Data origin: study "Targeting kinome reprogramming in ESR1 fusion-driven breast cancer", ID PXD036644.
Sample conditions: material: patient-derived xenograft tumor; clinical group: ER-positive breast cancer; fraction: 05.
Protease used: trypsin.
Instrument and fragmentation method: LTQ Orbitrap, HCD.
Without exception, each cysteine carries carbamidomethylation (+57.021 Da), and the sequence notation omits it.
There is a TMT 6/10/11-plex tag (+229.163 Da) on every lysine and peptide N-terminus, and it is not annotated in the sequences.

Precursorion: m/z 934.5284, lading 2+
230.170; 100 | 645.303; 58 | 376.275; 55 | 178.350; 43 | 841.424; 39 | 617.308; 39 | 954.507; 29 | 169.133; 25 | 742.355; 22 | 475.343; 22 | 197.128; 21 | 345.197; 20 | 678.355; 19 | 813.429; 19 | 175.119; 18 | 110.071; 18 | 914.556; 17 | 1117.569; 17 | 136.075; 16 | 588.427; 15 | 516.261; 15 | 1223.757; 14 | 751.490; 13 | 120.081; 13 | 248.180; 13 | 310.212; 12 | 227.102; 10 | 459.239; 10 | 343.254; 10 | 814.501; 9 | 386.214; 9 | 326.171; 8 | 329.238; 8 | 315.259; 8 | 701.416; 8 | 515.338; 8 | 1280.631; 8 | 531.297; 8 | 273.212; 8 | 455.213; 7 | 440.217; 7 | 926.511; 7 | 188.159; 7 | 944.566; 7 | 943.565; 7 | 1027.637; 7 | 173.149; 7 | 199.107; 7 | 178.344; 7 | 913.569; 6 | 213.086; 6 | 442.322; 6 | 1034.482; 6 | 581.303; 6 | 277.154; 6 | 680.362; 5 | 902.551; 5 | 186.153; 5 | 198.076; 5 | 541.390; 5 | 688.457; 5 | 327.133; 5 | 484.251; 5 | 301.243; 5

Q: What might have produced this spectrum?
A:
* DNGEPVIYYLVK | firm

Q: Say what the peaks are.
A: 376.275: y1+, 475.343: y2+, 588.427: y3+, 751.490: y4+, 914.556: y5+, 1027.637: y6+, 1223.757: y8+, 345.197: b1+, 459.239: b2+, 516.261: b3+, 645.303: b4+, 742.355: b5+, 841.424: b6+, 954.507: b7+, 1117.569: b8+, 1280.631: b9+, 617.308: a4+, 813.429: a6+, 926.511: a7+, 310.212: internal PVI, 326.171: internal EPV, 440.217: internal IYY, 136.075: imm Y, 230.170: cleaved tag